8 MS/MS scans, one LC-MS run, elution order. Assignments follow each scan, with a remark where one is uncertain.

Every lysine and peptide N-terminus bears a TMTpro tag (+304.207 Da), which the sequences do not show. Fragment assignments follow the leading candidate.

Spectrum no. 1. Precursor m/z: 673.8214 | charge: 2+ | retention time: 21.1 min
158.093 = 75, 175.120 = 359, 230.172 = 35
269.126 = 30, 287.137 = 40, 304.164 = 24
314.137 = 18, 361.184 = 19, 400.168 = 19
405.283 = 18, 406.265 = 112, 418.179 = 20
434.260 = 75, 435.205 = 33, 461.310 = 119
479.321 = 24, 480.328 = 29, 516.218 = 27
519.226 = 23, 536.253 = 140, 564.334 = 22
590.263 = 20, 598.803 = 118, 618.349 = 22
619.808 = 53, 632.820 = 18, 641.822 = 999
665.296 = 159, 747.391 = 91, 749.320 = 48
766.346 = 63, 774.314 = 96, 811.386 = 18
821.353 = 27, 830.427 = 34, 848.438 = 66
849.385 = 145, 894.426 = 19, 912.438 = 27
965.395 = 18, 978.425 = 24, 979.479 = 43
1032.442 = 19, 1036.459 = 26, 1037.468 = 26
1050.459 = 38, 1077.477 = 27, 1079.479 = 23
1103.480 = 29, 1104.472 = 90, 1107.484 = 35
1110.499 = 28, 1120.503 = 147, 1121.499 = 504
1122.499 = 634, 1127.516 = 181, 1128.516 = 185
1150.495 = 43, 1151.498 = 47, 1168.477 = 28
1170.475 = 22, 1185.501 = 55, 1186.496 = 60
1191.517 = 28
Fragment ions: [(175.120, "y(1)"), (304.164, "y(2)"), (435.205, "y(3)"), (536.253, "y(4)"), (665.296, "y(5)"), (766.346, "y(6)"), (434.260, "b(1)"), (811.386, "b(4)"), (912.438, "b(5)"), (158.093, "y(1)-NH3"), (287.137, "y(2)-NH3"), (418.179, "y(3)-NH3"), (519.226, "y(4)-NH3"), (749.320, "y(6)-NH3"), (849.385, "y(7)-CH4SO"), (618.349, "b(3)-CH4SO"), (747.391, "b(4)-CH4SO"), (848.438, "b(5)-CH4SO"), (894.426, "b(5)-H2O"), (979.479, "b(6)-CH4SO"), (406.265, "a(1)"), (641.822, "parent-CH4SO++")]
ID: EM(ox)TETMER - 99%

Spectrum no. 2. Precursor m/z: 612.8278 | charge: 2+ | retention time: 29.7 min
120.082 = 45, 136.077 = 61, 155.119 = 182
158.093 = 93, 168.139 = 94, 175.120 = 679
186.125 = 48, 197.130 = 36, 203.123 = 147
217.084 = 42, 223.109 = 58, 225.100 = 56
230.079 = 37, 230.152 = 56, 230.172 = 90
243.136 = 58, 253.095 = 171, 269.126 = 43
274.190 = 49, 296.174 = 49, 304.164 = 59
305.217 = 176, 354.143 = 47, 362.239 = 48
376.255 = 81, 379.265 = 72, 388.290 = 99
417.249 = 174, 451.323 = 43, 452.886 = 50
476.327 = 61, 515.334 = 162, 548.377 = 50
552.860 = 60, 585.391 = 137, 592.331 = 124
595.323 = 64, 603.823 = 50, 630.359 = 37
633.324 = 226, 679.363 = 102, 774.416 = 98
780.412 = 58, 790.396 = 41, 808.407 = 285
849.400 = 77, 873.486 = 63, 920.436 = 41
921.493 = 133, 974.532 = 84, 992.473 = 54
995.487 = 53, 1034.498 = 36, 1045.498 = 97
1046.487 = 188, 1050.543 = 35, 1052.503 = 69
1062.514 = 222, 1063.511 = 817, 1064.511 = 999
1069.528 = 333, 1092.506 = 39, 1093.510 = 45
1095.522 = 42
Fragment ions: [(175.120, "y(1)"), (304.164, "y(2)"), (417.249, "y(3)"), (633.324, "y(5)"), (849.400, "y(7)"), (376.255, "b(1)"), (592.331, "b(3)"), (679.363, "b(4)"), (808.407, "b(5)"), (921.493, "b(6)"), (1050.543, "b(7)"), (158.093, "y(1)-NH3"), (790.396, "b(5)-H2O"), (780.412, "a(5)"), (603.823, "parent-H2O++"), (305.217, "whole tag")]
ID: ASESELER - 99%

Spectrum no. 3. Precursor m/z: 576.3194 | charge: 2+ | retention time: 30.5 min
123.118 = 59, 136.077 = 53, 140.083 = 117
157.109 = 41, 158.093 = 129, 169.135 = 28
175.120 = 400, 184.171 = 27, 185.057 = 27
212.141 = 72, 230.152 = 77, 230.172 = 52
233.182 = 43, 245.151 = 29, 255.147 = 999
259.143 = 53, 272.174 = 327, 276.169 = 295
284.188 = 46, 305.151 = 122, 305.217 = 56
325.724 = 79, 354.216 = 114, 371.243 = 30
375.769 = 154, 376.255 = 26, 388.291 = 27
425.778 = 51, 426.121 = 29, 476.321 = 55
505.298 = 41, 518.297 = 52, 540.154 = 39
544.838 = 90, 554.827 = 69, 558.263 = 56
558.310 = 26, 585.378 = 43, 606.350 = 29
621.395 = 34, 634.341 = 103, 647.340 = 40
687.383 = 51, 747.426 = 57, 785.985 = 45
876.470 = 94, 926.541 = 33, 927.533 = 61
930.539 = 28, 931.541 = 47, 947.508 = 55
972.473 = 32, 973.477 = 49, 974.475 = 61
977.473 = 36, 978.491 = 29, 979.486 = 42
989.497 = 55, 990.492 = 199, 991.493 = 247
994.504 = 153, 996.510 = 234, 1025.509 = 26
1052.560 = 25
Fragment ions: [(175.120, "y(1)"), (276.169, "y(2)"), (518.297, "y(4)"), (647.340, "y(5)"), (376.255, "b(1)"), (505.298, "b(2)"), (634.341, "b(3)"), (747.426, "b(4)"), (876.470, "b(5)"), (157.109, "y(1)-H2O"), (158.093, "y(1)-NH3"), (259.143, "y(2)-NH3"), (606.350, "a(3)"), (305.217, "whole tag")]
ID: AEEIETR - 99%

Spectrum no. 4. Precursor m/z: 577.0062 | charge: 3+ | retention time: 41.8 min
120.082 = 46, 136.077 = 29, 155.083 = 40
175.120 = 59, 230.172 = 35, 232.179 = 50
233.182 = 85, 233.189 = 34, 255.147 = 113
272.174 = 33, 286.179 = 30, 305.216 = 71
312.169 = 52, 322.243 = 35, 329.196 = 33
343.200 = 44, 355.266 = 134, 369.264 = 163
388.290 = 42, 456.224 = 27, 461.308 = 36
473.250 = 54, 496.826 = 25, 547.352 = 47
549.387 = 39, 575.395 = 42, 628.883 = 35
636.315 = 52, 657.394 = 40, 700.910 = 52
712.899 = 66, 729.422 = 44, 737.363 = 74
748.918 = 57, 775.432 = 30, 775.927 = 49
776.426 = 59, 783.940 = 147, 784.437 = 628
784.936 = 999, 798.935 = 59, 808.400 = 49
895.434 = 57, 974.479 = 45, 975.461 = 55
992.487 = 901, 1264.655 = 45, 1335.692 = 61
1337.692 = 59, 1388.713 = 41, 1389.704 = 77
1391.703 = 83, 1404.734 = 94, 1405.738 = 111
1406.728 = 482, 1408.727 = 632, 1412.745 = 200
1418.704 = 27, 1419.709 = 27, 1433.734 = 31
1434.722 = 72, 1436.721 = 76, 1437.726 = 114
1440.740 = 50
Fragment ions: [(175.120, "y(1)"), (272.174, "y(2)"), (329.196, "y(3)"), (473.250, "y(5)"), (636.315, "y(6)"), (737.363, "y(7)"), (808.400, "y(8)"), (895.434, "y(9)"), (992.487, "y(10)"), (369.264, "b(1)++"), (461.308, "b(3)++"), (496.826, "b(4)++"), (547.352, "b(5)++"), (628.883, "b(6)++"), (657.394, "b(7)++"), (700.910, "b(8)++"), (729.422, "b(9)++"), (255.147, "y(2)-NH3"), (312.169, "y(3)-NH3"), (456.224, "y(5)-NH3"), (974.479, "y(10)-H2O"), (975.461, "y(10)-NH3"), (136.077, "Y immonium"), (305.216, "whole tag")]
ID: KPSATYGSGPR - 99%

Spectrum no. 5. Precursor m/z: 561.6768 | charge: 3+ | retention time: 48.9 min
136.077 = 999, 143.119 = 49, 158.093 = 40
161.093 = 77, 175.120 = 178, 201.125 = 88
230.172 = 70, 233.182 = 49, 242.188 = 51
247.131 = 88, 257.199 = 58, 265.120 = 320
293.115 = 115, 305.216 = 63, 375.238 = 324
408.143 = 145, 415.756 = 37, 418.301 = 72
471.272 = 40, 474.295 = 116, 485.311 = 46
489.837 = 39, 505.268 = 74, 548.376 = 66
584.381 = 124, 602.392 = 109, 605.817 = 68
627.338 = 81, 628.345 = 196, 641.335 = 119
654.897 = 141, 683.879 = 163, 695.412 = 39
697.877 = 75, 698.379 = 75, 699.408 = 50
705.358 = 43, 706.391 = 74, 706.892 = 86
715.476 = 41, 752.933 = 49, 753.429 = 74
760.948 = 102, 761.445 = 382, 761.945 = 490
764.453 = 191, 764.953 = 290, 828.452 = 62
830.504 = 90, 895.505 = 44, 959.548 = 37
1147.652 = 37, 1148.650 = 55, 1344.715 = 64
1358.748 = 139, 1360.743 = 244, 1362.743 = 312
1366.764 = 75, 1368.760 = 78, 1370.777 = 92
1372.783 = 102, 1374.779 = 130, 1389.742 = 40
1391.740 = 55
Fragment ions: [(175.120, "y(1)"), (375.238, "y(3)"), (705.358, "y(6)"), (418.301, "b(1)"), (489.837, "b(3)++"), (654.897, "b(6)++"), (158.093, "y(1)-NH3"), (305.216, "whole tag")]
ID: IKQSQDLSR - 90%

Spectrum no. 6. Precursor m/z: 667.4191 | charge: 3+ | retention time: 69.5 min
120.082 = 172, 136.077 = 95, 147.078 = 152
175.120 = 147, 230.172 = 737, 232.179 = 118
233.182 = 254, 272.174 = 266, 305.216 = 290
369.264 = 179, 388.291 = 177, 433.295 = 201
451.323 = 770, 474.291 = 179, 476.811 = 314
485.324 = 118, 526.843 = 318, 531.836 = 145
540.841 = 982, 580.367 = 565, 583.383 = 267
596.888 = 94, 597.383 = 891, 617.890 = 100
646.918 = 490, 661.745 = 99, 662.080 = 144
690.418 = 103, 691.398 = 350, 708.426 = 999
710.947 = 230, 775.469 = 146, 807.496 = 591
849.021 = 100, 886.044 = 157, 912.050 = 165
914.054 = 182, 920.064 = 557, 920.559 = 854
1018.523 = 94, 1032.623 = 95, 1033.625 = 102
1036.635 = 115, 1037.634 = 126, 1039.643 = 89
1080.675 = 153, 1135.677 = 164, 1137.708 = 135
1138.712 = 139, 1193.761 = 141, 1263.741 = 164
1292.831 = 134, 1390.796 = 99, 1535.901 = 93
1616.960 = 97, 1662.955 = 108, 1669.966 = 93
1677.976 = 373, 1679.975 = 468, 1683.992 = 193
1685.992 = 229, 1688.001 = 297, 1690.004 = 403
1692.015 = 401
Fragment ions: [(451.323, "y(1)"), (580.367, "y(2)"), (708.426, "y(3)"), (807.496, "y(4)"), (1135.677, "y(7)"), (1263.741, "y(8)"), (369.264, "b(1)++"), (433.295, "b(2)++"), (476.811, "b(3)++"), (1080.675, "b(4)"), (540.841, "b(4)++"), (1193.761, "b(5)"), (597.383, "b(5)++"), (1292.831, "b(6)"), (646.918, "b(6)++"), (710.947, "b(7)++"), (775.469, "b(8)++"), (690.418, "y(3)-H2O"), (691.398, "y(3)-NH3"), (531.836, "b(4)-H2O++"), (661.745, "parent-NH3+++"), (305.216, "whole tag"), (662.080, "parent-NH3+++ isotope")]
ID: KQSQLVQEK - 99%

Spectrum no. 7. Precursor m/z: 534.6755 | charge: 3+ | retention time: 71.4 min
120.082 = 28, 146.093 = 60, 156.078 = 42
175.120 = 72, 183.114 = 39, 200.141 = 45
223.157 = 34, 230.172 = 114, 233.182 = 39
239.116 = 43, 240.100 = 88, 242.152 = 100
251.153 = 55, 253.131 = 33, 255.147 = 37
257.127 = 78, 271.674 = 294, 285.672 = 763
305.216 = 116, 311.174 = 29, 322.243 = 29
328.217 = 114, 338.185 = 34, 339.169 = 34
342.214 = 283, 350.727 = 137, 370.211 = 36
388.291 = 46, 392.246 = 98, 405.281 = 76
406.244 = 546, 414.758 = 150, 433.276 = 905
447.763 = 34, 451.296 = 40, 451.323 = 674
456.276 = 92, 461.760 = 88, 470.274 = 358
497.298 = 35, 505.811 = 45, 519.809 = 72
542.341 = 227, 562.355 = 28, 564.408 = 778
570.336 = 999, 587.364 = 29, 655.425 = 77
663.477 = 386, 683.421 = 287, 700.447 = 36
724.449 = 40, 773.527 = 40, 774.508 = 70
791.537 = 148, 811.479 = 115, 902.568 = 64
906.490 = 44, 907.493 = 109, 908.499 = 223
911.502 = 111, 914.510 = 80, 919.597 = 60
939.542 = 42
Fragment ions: [(451.323, "y(1)"), (564.408, "y(2)"), (663.477, "y(3)"), (791.537, "y(4)"), (919.597, "y(5)"), (433.276, "b(1)"), (570.336, "b(2)"), (285.672, "b(2)++"), (683.421, "b(3)"), (342.214, "b(3)++"), (811.479, "b(4)"), (406.244, "b(4)++"), (939.542, "b(5)"), (470.274, "b(5)++"), (519.809, "b(6)++"), (773.527, "y(4)-H2O"), (774.508, "y(4)-NH3"), (902.568, "y(5)-NH3"), (461.760, "b(5)-NH3++"), (405.281, "a(1)"), (542.341, "a(2)"), (655.425, "a(3)"), (223.157, "int HL-CO"), (242.152, "int LQ"), (251.153, "int HL"), (257.127, "int QQ"), (370.211, "int LQQ"), (305.216, "whole tag")]
ID: QHLQQVLK - 99%

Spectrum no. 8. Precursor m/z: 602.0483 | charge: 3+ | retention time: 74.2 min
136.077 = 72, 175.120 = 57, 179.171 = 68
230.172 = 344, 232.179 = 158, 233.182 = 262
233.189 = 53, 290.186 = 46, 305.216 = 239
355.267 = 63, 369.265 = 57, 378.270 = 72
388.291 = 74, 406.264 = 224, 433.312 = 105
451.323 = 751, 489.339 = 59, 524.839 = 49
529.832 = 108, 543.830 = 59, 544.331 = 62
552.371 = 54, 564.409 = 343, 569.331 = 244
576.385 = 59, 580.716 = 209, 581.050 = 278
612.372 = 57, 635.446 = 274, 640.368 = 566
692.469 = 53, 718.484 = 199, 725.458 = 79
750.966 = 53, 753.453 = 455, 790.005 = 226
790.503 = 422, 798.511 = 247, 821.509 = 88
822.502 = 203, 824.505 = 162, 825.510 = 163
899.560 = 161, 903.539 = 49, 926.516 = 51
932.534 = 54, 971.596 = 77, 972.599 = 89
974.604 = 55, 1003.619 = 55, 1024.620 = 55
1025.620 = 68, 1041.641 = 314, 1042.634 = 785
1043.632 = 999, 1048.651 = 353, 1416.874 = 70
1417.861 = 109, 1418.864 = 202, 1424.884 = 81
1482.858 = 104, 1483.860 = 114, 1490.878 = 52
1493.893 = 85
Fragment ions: [(451.323, "y(1)"), (564.409, "y(2)"), (692.469, "y(3)"), (821.509, "y(4)"), (369.265, "b(1)++"), (433.312, "y(1)-H2O"), (1003.619, "y(6)-CH4SO"), (580.716, "parent-CH4SO+++"), (305.216, "whole tag"), (581.050, "parent-CH4SO+++ isotope")]
ID: KM(ox)VEQLK - 80%

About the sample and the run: The sample material stems from Mus musculus. Recorded for this sample: run type: fraction series; material: hippocampus; fraction: 7. The sample was digested using trypsin. Instrument used: Orbitrap Exploris 480. Fragmentation used: HCD.